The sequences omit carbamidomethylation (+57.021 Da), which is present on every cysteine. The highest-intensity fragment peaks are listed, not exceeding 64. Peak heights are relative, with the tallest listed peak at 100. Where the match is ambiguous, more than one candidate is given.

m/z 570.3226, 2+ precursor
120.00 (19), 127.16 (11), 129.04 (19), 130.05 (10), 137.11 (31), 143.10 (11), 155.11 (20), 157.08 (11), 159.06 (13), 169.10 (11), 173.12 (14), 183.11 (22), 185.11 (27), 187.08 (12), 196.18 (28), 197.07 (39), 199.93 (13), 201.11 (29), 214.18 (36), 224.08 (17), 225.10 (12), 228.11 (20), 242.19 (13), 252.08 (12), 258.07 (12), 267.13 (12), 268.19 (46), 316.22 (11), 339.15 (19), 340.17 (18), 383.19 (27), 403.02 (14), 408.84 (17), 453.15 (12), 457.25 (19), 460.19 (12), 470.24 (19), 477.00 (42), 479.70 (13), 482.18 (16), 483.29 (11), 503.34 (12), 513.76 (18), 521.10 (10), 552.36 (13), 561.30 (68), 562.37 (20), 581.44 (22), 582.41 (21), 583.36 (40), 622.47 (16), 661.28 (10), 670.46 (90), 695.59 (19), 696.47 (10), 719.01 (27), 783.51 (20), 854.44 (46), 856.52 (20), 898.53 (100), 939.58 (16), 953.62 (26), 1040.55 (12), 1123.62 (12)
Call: QIDLSTVDLK(+8) (prob. 0.99)
Chemical formula: C43[13C]6H86N10[15N]2O18
Calculated monoisotopic mass: 1138.6325 Da
Explained intensity: 44%
Source protein: Mesencephalic astrocyte-derived neurotrophic factor (MANF, P55145)
Protein positions: 124-133
Observed mass: 1138.631 Da
Order not shown by the fragments: Q1-I2
Peak annotations: 137.11 [y1-H2O] | 155.11 [y1] | 214.18 [a2] | 224.08 [b2-H2O] | 242.19 [b2] | 268.19 [y2] | 339.15 [b3-H2O] | 383.19 [y3] | 453.15 [b4-NH3] | 470.24 [b4] | 482.18 [y4] | 561.30 [p-H2O^2] | 583.36 [y5] | 670.46 [y6] | 783.51 [y7] | 854.44 [b8-H2O] | 898.53 [y8]

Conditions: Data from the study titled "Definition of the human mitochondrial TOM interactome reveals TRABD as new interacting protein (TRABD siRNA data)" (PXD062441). The sample analysed here came from Homo sapiens. Sample details: strain: HEK293 Flp-In T-REx; material: whole cell lysate; medium: SILAC DMEM high glucose with 10% dialyzed FBS; time: 72 h after siRNA transfection; silac mix: TRABD siRNA versus non-targeting siRNA. The peptides result from digestion with trypsin. MS instrument: Orbitrap Ascend | fragmentation: HCD. Low-resolution MS/MS; allow 0.5 m/z on fragment masses.